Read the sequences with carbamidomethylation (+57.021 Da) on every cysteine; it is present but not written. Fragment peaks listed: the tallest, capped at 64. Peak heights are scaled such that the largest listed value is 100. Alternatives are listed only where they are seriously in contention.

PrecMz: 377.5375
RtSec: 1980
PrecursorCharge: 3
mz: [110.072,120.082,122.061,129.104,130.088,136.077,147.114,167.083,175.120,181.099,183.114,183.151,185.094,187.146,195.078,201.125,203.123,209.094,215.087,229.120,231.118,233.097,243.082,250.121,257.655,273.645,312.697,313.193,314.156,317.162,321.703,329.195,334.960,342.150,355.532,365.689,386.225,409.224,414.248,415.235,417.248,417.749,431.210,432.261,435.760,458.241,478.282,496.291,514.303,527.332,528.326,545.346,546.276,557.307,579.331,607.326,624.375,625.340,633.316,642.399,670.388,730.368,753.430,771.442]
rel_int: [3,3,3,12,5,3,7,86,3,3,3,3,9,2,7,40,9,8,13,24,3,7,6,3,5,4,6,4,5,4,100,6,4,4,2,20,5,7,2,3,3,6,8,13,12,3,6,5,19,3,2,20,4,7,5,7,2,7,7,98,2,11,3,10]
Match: EMVEPLREK, probability 99%
Theoretical neutral mass: 1129.5801 Da
Backbone bonds with an ion: 6 of 8
Organism: Homo sapiens
Residues the ladder does not order: E1-M2, R7-E8
Assigned peaks: y1-H2O (129.104), y1-NH3 (130.088), y1 (147.114), int. VE-CO (201.125), int. MV-CO (203.123), int. VE (229.120), int. MV (231.118), a2 (233.097), b2-H2O (243.082), y5-H2O^2 (312.697), y5-NH3^2 (313.193), y5^2 (321.703), b3-H2O (342.150), y6^2 (386.225), y3-H2O (414.248), y3-NH3 (415.235), y3 (432.261), y7^2 (435.760), int. EPLR (496.291), y4-H2O (527.332), y4 (545.346), y5 (642.399), y6-H2O (753.430), y6 (771.442)

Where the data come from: The material is from Homo sapiens. Frag. method: HCD.